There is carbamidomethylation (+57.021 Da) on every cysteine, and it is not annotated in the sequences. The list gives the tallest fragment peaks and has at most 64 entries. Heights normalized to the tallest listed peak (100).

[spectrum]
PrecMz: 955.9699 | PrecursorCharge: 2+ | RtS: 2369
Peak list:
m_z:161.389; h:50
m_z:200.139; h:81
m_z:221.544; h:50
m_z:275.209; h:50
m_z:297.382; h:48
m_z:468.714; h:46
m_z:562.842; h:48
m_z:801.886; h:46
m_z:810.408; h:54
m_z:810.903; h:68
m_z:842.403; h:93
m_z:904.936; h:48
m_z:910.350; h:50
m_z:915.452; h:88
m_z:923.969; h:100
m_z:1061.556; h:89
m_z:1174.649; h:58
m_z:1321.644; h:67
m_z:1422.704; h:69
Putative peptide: NINM[Oxidation]TM[Oxidation]INNTNTELKK (strong, 90%)
PTMs: oxidation on M4 and oxidation on M6
Calculated mass: 1909.9237 Da
Matched intensity: 55%
Backbone bonds with an ion: 5 of 15
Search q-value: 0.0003
Protein: Oligopeptide ABC transporter (Binding lipoprotein) (BATR1942_03350, A0ABM5LUU7)
Location: 247-262
Species: Bacillus atrophaeus
Precursor neutral mass: 1909.925 Da
Order not shown by the fragments: N1-I2, N3-M4, T5-M6, N8-L14
Labelled peaks:
275.21 y2
1061.56 y9
1174.65 y10
1422.70 y12
842.40 y14^2+
810.41 y14-CH4SO^2+
200.14 a2
923.97 p-CH4SO^2+
810.90 y14-CH4SO^2+ M+1

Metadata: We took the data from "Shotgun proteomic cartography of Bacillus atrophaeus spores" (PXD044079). Species of origin: Bacillus atrophaeus ATCC 9372. The sample: strain: ATCC 9372; material: spores; extract: SDS-PAGE single band, trypsin digest. The protease used was trypsin. Run on Q Exactive HF.